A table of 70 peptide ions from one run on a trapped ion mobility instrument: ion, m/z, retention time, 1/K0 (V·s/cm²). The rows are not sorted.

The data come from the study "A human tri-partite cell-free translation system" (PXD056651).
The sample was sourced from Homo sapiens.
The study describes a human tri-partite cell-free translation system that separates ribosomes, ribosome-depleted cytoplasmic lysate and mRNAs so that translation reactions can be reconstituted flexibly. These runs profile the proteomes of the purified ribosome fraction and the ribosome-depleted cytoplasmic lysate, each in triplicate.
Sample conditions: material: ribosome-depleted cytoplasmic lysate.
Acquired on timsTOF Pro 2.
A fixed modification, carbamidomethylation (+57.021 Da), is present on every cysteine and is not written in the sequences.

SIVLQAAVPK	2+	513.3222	58.3	0.856
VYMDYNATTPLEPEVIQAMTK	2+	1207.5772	99.4	1.277
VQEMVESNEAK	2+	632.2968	19.4	0.933
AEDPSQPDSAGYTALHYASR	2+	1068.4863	49.1	1.199
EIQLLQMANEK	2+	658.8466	71.0	0.947
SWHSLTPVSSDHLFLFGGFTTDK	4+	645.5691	95.0	0.882
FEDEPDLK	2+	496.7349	35.8	0.832
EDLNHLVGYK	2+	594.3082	45.3	0.898
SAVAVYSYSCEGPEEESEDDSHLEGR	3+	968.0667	52.9	1.053
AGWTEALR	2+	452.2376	46.4	0.789
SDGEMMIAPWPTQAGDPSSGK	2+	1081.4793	80.3	1.169
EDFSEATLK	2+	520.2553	39.7	0.844
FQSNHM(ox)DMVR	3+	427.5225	16.2	0.748
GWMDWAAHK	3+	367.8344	59.7	0.699
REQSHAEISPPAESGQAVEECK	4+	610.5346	28.8	0.912
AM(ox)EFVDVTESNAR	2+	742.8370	46.1	0.993
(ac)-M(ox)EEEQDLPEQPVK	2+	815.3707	51.8	1.043
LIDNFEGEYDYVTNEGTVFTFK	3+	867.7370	103.1	1.033
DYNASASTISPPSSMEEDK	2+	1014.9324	53.5	1.130
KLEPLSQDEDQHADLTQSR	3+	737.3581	36.1	0.933
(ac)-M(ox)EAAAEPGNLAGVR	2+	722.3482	57.3	1.012
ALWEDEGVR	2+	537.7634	49.2	0.847
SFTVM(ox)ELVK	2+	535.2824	64.1	0.857
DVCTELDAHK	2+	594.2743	27.1	0.885
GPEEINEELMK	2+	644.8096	51.7	0.933
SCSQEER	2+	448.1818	1.5	0.766
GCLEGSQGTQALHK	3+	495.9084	19.9	0.793
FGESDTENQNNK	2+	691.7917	12.4	0.923
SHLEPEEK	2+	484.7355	9.5	0.816
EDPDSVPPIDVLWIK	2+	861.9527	104.4	1.083
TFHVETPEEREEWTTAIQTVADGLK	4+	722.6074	91.0	0.877
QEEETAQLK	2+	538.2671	15.5	0.872
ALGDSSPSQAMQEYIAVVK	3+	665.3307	87.0	0.905
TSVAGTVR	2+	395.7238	13.9	0.742
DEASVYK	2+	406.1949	15.5	0.745
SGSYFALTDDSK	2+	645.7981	53.6	0.921
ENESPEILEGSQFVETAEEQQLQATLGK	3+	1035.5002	101.5	1.145
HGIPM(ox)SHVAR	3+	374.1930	10.0	0.742
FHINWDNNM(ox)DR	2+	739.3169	47.6	1.016
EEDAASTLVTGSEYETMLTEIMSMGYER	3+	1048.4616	105.3	1.163
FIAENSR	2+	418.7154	17.5	0.769
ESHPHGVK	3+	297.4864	1.6	0.660
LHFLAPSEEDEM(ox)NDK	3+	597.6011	45.8	0.833
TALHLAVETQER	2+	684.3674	40.2	0.970
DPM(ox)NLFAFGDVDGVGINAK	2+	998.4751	99.7	1.158
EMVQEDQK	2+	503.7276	11.2	0.825
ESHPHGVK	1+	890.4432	1.6	1.050
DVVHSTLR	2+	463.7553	22.1	0.809
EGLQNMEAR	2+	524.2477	26.2	0.869
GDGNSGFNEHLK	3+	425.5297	19.8	0.726
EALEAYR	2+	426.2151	25.3	0.748
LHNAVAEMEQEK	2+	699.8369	26.2	0.985
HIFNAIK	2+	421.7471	30.0	0.801
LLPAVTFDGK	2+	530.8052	68.5	0.838
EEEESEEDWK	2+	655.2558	21.7	0.885
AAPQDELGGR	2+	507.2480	22.1	0.814
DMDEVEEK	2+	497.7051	18.6	0.825
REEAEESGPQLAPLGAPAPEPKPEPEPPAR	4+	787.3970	58.4	1.024
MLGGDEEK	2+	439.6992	14.7	0.798
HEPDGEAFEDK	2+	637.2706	18.2	0.894
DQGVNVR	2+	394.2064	13.8	0.755
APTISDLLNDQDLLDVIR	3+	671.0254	104.8	0.901
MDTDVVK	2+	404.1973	23.0	0.738
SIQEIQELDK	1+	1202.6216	48.2	1.283
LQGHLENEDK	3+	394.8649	10.9	0.721
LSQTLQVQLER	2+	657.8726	56.0	0.961
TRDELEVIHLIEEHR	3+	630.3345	68.8	0.916
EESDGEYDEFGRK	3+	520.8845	26.0	0.808
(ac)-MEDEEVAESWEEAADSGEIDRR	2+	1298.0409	86.2	1.301
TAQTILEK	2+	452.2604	25.3	0.781